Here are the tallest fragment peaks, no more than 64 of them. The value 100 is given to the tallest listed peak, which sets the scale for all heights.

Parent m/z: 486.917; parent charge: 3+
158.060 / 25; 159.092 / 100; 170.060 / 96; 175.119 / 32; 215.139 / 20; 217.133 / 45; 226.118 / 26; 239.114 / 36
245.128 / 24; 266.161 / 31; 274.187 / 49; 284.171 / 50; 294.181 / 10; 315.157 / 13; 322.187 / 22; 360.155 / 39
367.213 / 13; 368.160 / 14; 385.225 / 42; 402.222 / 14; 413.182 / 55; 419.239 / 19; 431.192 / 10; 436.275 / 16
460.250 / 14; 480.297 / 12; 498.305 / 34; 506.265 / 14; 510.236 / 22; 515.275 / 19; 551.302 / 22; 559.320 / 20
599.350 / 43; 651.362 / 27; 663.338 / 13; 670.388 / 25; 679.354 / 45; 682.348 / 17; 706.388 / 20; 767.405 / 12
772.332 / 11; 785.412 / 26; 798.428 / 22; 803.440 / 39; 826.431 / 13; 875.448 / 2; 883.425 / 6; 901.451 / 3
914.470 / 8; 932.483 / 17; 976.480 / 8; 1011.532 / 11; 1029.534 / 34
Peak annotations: 284.171 [y2], 385.225 [y3], 498.305 [y4], 599.350 [y5], 670.388 [y6], 785.412 [y7], 932.483 [y8], 1029.534 [y9], 515.275 [y9 2+], 266.161 [y2-H2O], 367.213 [y3-H2O], 480.297 [y4-H2O], 767.405 [y7-H2O], 914.470 [y8-H2O], 1011.532 [y9-H2O], 506.265 [y9-H2O 2+], 413.182 [b3-NH3], 510.236 [b4-NH3], 772.332 [b6-NH3], 215.139 [int. TL], 217.133 [int. PF-CO], 239.114 [int. TH], 245.128 [int. PF], 360.155 [int. PFD], 431.192 [int. PFDA], 159.092 [immonium W]
Best hit: WDKPFDATLTHK (99%)
Modified residues: none
Theoretical neutral mass: 1457.7303 Da
Intensity explained: 55%
Bonds covered: 8 of 11
Protein: Alpha-1-antitrypsin homolog (LOC106608112, A0A1S3SAE4)
Organism: Salmo salar
Order not fixed by the main ion series: W1-K3, H11-K12

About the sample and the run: Species sampled: Salmo salar. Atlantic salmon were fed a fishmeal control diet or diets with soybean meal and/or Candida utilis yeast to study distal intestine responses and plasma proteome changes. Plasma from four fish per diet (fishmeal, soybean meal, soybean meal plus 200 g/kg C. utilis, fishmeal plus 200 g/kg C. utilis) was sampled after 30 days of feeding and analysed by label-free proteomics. Cleaved with trypsin. Spectra from Q Exactive.